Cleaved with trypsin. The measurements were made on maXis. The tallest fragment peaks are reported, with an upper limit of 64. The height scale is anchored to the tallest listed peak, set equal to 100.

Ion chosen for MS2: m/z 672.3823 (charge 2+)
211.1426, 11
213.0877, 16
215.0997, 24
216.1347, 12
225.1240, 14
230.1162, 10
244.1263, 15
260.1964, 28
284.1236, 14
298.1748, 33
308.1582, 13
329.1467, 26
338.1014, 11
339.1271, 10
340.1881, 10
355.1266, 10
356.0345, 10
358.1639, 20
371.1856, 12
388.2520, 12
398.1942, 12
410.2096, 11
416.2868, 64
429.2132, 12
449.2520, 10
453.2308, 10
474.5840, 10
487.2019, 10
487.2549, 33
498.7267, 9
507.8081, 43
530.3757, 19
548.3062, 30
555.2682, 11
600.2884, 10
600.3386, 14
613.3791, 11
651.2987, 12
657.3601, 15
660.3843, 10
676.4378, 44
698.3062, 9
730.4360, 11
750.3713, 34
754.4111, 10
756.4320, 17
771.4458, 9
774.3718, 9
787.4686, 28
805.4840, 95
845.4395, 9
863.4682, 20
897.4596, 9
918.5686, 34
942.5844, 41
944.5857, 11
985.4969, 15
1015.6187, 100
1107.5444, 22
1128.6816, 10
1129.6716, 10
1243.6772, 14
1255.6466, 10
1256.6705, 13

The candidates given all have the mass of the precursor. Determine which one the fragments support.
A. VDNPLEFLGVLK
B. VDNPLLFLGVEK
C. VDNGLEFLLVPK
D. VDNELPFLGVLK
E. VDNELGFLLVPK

Select A (VDNPLEFLGVLK). Matching the b and y ions to the spectrum gives 10 for A, 6 for B, 4 for C, 8 for D and 4 for E.

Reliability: 0.99
Marked peaks:
  215.0997 b2
  260.1964 y2
  329.1467 b3
  340.1881 int. PLE
  416.2868 y4
  487.2549 int. PLEF
  600.3386 int. PLEFL
  651.2987 b6-NH3
  657.3601 int. PLEFLG
  676.4378 y6
  787.4686 y7-H2O
  805.4840 y7
  918.5686 y8
  985.4969 b9
  1015.6187 y9
  1129.6716 y10